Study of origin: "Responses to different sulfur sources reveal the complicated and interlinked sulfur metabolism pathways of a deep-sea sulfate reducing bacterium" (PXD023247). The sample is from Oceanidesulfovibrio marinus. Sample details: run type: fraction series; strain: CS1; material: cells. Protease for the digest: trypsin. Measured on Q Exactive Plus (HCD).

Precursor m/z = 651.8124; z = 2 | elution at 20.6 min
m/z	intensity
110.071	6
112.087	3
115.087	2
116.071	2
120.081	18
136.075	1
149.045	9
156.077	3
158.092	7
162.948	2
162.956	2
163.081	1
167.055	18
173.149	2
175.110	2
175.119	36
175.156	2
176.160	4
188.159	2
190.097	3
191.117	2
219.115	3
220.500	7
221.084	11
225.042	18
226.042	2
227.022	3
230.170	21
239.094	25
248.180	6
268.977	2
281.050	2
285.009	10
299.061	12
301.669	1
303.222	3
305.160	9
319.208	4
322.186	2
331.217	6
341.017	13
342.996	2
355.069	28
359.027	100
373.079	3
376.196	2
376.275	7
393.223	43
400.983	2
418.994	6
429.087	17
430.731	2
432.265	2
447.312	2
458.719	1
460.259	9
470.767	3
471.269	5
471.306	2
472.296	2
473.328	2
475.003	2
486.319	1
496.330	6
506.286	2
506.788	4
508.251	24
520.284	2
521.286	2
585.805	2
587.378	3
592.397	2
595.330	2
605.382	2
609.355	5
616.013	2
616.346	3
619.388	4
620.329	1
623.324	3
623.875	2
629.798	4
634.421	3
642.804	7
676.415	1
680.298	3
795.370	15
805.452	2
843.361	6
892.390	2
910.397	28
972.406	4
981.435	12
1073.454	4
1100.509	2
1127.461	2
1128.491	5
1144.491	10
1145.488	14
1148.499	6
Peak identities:
112.087 immonium R-NH3
120.081 immonium F
136.075 immonium Y
158.092 y_1-NH3
175.119 y_1
230.170 tag ion
303.222 a_1
305.160 y_2-NH3
322.186 y_2
331.217 b_1
376.196 y_3-NH3
393.223 y_3
432.265 a_2
460.259 b_2
508.251 y_4
595.330 a_3
623.324 b_3
642.804 p-H2O(2+)
680.298 y_6
795.370 b_5
843.361 y_7
892.390 b_6-H2O
910.397 b_6
972.406 y_8
981.435 b_7
Suggested sequence: (tmt)-TEYGDDAFR, almost certain, 99%
Chemical formula: C54[13C]4H84N13[15N]O20 | Theoretical neutral mass: 1301.6091 Da | Mass error: +0.9 ppm | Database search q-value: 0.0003 | Protein: Glucose-6-phosphate 1-dehydrogenase (zwf, A0A6P1ZBF2) | Stretches of unproven order: G4-D5